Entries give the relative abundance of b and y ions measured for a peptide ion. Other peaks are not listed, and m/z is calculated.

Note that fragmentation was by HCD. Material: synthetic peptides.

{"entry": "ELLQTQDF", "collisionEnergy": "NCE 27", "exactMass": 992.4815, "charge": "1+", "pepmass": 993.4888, "mz": [243.134,356.218,409.172,484.277,510.219,585.324,751.362,828.410], "intensity": [1.000,0.580,0.280,0.680,0.470,0.600,0.410,0.520], "label": ["b2","b3","y3","b4","y4","b5","y6","b7"]}

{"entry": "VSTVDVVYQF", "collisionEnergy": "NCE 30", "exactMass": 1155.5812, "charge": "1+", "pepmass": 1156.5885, "mz": [187.108,288.155,294.145,387.224,457.208,502.251,601.319,700.388], "intensity": [0.120,0.060,0.080,0.130,0.090,1.000,0.490,0.120], "label": ["b2","b3","y2","b4","y3","b5","b6","b7"]}

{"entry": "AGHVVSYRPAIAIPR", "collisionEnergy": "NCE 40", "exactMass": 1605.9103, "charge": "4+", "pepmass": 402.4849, "mz": [136.589,175.119,266.125,272.172,365.193,385.256,435.733,456.293,464.262,478.273,484.259,519.778,528.819,551.294,569.377,572.335,576.320,621.870,671.404,737.467,1038.548], "intensity": [0.040,0.630,0.780,1.000,0.200,0.120,0.100,0.270,0.050,0.010,0.060,0.130,0.020,0.010,0.020,0.050,0.030,0.030,0.030,0.050,0.030], "label": ["y2^2","y1","b3","y2","b4","y3","b8^2","y4","b5","b14^3","b9^2","b10^2","y9^2","b6","y5","y10^2","b11^2","y11^2","y12^2","y7","b10"]}

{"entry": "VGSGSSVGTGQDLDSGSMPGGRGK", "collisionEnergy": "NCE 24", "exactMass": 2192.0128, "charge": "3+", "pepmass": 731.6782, "mz": [157.097,244.129,286.169,301.151,388.183,467.232,475.215,571.331,574.283,581.288,638.801,702.372,731.341,732.352,781.865,789.404,810.376,846.425,859.910,903.426,933.457,946.942,975.453,1018.969,1032.459,1047.479,1048.484], "intensity": [0.040,0.030,0.040,0.020,0.020,0.030,0.020,0.130,0.040,0.020,0.020,0.020,0.820,1.000,0.070,0.010,0.490,0.020,0.150,0.150,0.030,0.090,0.080,0.100,0.020,0.170,0.110], "label": ["b2","b3","y6^2","b4","b5","y10^2","b6","y6","b7","y12^2","y13^2","y7","y15^2","b9","y16^2","y8","y17^2","y9","y18^2","y19^2","y10","y20^2","y21^2","y22^2","b12","y23^2","y11"]}

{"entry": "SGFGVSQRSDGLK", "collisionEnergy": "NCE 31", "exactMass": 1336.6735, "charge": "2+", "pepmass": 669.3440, "mz": [145.061,147.113,260.197,292.129,317.218,349.151,402.222,432.245,445.738,448.219,495.272,519.277,523.783,535.251,539.749,596.291,597.317,625.828,663.310,675.378,803.437,819.411,890.469,906.443,989.537,1021.470,1046.559,1078.491,1191.575,1193.627], "intensity": [0.050,0.670,0.090,0.140,0.840,0.460,0.030,0.040,0.080,0.150,0.080,0.080,0.470,0.020,0.060,0.040,0.600,0.250,0.010,0.110,0.130,0.070,1.000,0.050,0.180,0.840,0.500,0.310,0.560,0.040], "label": ["b2","y1","y2","b3","y3","b4","y7^2","y4","y8^2","b5","y9^2","y5","y10^2","b6","b11^2","b12^2","y11^2","y12^2","b7","y6","y7","b8","y8","b9","y9","b10","y10","b11","b12","y11"]}

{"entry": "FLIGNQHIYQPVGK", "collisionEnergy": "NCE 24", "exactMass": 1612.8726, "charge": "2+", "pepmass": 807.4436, "mz": [204.134,261.160,400.255,620.825,677.367,691.377,804.461,810.426,923.510,941.520,1086.573,1214.632,1240.643], "intensity": [0.444,0.333,1.000,0.333,0.667,0.222,0.222,0.111,0.222,0.222,0.222,0.667,0.222], "label": ["y2","b2","y4","y11^2","y12^2","y6","y7","b7","b8","y8","b9","b10","y11"]}

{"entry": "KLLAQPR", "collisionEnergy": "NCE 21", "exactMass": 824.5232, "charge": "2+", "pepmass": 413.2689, "mz": [175.119,242.186,272.172,292.679,349.221,355.270,400.230,426.307,471.267,554.366,584.352,697.436], "intensity": [0.010,0.140,0.060,0.010,0.020,0.070,0.080,0.040,0.310,0.020,1.000,0.730], "label": ["y1","b2","y2","y5^2","y6^2","b3","y3","b4","y4","b5","y5","y6"]}

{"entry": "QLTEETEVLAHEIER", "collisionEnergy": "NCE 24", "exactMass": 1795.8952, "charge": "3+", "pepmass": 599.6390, "mz": [175.119,242.150,342.177,343.198,377.696,417.246,434.238,483.772,546.288,548.293,598.817,663.338,683.347,727.860,754.384,778.384,834.926,867.468,966.537,1095.579], "intensity": [0.040,0.180,0.080,0.020,0.050,0.040,0.130,0.130,0.050,0.150,0.630,0.710,0.120,0.470,0.100,1.000,0.080,0.050,0.030,0.010], "label": ["y1","b2","y5^2","b3","y6^2","y3","y7^2","y8^2","y4","y9^2","y10^2","y11^2","y5","y12^2","y6","y13^2","y14^2","y7","y8","y9"]}